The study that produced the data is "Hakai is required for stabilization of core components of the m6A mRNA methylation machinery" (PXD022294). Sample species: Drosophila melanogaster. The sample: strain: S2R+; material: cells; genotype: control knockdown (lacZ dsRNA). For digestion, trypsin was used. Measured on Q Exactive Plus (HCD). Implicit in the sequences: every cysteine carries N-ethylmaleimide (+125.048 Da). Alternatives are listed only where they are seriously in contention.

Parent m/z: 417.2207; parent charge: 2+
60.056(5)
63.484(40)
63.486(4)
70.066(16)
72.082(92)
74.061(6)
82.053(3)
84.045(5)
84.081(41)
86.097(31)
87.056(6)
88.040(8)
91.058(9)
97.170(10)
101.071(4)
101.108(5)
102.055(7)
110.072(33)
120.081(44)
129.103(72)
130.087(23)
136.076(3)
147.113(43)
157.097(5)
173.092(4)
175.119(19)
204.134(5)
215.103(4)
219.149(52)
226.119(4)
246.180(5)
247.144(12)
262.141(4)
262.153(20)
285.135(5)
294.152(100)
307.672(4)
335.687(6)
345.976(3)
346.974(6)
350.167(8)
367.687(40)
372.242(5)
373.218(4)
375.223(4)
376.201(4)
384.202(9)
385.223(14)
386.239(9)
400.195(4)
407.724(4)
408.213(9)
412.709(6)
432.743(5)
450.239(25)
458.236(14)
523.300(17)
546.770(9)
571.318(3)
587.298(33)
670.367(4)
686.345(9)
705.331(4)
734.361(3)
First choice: VFHGM(ox)VK [strong, 95%]
Modified residues: oxidation on M5; Chemical formula: C38H60N10O9S; Calculated monoisotopic mass: 832.4265 Da; Matched intensity: 71%; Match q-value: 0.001
Matched peaks: {"immonium V": 72.08, "immonium K-NH3": 84.08, "immonium K": 101.11, "immonium H": 110.07, "immonium F": 120.08, "y1-H2O+": 129.10, "y1-NH3+": 130.09, "y1+": 147.11, "a2+": 219.15, "y2+": 246.18, "b2+": 247.14, "y5-CH4SO++": 262.15, "int. FH": 285.14, "y5++": 294.15, "y6-CH4SO++": 335.69, "y6++": 367.69, "b3+": 384.20, "parent-CH4SO++": 385.22, "y4-CH4SO+": 386.24, "parent-H2O++": 408.21, "y4+": 450.24, "y5-CH4SO+": 523.30, "y5+": 587.30, "y6-CH4SO+": 670.37, "y6+": 734.36}